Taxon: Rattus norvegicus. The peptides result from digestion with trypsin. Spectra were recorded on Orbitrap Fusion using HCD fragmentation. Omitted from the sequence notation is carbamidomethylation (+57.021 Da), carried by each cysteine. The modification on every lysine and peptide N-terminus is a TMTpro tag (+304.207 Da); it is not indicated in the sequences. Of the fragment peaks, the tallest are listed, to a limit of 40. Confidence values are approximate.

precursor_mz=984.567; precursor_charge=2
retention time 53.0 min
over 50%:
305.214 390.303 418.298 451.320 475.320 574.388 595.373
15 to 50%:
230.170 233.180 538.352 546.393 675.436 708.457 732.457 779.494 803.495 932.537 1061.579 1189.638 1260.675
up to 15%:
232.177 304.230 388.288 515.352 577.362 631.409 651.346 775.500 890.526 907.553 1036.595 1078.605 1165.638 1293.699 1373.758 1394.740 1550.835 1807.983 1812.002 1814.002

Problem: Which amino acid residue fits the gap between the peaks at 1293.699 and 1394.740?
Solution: The step is 101.041; threonine (T) has residue mass 101.048 and matches it.

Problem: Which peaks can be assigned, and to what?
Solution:
m/z 451.32: y1
m/z 538.35: y2
m/z 595.37: y3
m/z 708.46: y4
m/z 779.49: y5
m/z 907.55: y6
m/z 1036.60: y7
m/z 1165.64: y8
m/z 1293.70: y10
m/z 1394.74: y11
m/z 1550.84: y13
m/z 418.30: b1
m/z 475.32: b2
m/z 574.39: b3
m/z 675.44: b4
m/z 732.46: b5
m/z 803.50: b6
m/z 932.54: b7
m/z 1061.58: b8
m/z 1189.64: b9
m/z 1260.68: b10
m/z 1373.76: b11
m/z 577.36: y3-H2O
m/z 890.53: y6-NH3
m/z 390.30: a1
m/z 546.39: a3
m/z 775.50: a6
m/z 305.21: cleaved tag

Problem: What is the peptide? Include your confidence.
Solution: LGVTGAEEQALGSK (confidence 99%)

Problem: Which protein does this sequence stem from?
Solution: STE20-like serine/threonine-protein kinase (Slk, O08815), residues 656 to 669.